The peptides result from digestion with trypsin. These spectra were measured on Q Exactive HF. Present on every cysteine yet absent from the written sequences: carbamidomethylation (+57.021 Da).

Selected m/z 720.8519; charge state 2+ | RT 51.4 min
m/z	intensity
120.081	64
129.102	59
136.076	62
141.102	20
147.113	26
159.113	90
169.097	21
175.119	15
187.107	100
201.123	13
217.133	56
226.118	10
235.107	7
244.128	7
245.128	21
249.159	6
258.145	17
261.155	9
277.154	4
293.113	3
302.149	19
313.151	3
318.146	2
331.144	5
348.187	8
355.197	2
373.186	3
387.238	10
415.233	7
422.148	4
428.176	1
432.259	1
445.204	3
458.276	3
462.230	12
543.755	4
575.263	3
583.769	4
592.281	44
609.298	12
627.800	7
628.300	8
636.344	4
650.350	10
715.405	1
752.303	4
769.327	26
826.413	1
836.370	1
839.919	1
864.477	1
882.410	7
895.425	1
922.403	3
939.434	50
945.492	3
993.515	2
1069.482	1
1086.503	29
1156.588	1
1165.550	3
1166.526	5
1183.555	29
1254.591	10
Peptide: SVAPFGLCFNSNK
Match confidence: 99%
Could also be: none in contention
Calculated monoisotopic mass: 1439.6867 Da
Share of listed intensity explained: 80%
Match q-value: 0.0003
Stretches of unproven order: S1-V2
Ion assignments:
ion	m/z
y1+	147.11
y2+	261.16
y3+	348.19
y4+	462.23
y5+	609.30
y6+	769.33
y7+	882.41
y8+	939.43
y9+	1086.50
y9++	543.76
y10+	1183.56
y10++	592.28
y11+	1254.59
y11++	627.80
b2+	187.11
b3+	258.15
b4+	355.20
y1-H2O+	129.10
y2-NH3+	244.13
y4-NH3+	445.20
y6-NH3+	752.30
y8-NH3+	922.40
y9-NH3+	1069.48
y10-H2O+	1165.55
y10-NH3+	1166.53
y10-NH3++	583.77
b2-H2O+	169.10
a2+	159.11
internal-PF-CO	217.13
internal-PF	245.13
internal-PFG	302.15
internal-GLC	331.14
internal-APFG	373.19
internal-VAPF	415.23
internal-CFN	422.15
internal-PFGLC	575.26
immonium F	120.08
y11++ isotope	628.30